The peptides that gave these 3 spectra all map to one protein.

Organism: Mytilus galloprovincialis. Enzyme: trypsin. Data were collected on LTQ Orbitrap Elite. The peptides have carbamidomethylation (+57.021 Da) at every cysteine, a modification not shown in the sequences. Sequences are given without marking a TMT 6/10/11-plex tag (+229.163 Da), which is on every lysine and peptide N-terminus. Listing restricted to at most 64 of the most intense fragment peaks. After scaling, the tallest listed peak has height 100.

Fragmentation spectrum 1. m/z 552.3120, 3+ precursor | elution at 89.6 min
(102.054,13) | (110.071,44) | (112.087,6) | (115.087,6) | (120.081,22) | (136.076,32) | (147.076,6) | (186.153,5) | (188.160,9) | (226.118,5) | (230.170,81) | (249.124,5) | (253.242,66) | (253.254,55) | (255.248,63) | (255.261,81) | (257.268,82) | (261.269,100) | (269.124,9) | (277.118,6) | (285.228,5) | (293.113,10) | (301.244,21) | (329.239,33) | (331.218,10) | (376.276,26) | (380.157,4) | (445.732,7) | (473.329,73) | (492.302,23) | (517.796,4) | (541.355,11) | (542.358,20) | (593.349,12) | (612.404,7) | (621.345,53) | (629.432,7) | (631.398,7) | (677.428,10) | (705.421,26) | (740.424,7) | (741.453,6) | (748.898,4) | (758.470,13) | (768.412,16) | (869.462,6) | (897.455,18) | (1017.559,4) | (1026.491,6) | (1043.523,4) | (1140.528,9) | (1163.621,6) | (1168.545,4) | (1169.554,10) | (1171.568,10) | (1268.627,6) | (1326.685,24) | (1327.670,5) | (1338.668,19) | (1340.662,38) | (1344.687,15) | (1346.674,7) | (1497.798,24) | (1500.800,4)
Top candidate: VYEFEERPK
Conf.: 99%
Fragment matches:
- y1+ +K, 376.276
- y2+ +P, 473.329
- y3+ +R, 629.432
- y4+ +E, 758.470
- y6++ +FE, 517.796
- y7+ +E, 1163.621
- y8+ +Y, 1326.685
- b1+ +V, 329.239
- b2+ +Y, 492.302
- b3+ +E, 621.345
- b4+ +F, 768.412
- b5+ +E, 897.455
- b6+ +E, 1026.491
- y3-NH3+, 612.404
- y4-NH3+, 741.453
- y6-NH3+, 1017.559
- a1+, 301.244
- a3+, 593.349
- a5+, 869.462
- Imm-E, 102.054
- Imm-R-NH3, 112.087
- Imm-F, 120.081
- Imm-Y, 136.076
- tag ion, 230.170

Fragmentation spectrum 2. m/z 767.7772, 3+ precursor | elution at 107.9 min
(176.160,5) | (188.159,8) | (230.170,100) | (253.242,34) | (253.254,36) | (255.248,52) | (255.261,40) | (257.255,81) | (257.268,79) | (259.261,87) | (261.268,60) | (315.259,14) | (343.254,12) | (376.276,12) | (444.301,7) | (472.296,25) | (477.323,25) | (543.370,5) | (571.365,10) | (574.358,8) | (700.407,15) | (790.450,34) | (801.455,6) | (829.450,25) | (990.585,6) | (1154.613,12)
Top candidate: IEVEEPIDKPTDTK
Conf.: 99%
Fragment matches:
- y1+ +K, 376.276
- y2+ +T, 477.323
- y5+ +PTD, 790.450
- y6++ +K, 574.358
- y10++, 801.455
- b1+ +I, 343.254
- b2+ +E, 472.296
- b3+ +V, 571.365
- b4+ +E, 700.407
- b5+ +E, 829.450
- b8+ +PID, 1154.613
- a1+, 315.259
- a2+, 444.301
- a3+, 543.370
- tag ion, 230.170

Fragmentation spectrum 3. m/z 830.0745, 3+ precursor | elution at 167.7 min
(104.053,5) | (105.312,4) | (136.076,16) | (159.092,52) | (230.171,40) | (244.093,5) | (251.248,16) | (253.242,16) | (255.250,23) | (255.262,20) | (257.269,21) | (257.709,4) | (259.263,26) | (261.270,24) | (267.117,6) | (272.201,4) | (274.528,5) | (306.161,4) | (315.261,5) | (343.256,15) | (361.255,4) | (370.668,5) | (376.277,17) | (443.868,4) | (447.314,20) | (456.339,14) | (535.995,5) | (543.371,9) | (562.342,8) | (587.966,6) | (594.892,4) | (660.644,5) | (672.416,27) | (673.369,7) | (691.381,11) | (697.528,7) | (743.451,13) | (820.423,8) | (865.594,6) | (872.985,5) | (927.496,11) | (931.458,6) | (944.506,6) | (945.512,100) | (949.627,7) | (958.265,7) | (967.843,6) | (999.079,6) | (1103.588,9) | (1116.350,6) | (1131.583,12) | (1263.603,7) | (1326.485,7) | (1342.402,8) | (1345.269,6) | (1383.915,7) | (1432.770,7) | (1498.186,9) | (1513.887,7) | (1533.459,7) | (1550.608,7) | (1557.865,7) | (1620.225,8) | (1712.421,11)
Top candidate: LLSEASDWMYDQEEDAK
Conf.: 90%
Fragment matches:
- y1+ +K, 376.277
- y2+ +A, 447.314
- y3+ +D, 562.342
- y4+ +E, 691.381
- y5+ +E, 820.423
- b1+ +L, 343.256
- b2+ +L, 456.339
- b3+ +S, 543.371
- b4+ +E, 672.416
- b5+ +A, 743.451
- b7+ +SD, 945.512
- b8+ +W, 1131.583
- y4-H2O+, 673.369
- y6-NH3+, 931.458
- b7-H2O+, 927.496
- a1+, 315.261
- a8+, 1103.588
- internal DQ, 244.093
- Imm-M, 104.053
- Imm-Y, 136.076
- Imm-W, 159.092
- tag ion, 230.171

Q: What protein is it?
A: Hypoxia up-regulated protein 1 (MGAL_10B092176B, A0A8B6D5X1).

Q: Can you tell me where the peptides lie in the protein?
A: LLSEASDWMYDQEEDAK (150-166), VYEFEERPK (188-196), IEVEEPIDKPTDTK (342-355).

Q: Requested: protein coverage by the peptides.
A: The sequence coverage is 40 of 389 residues, equal to 10%.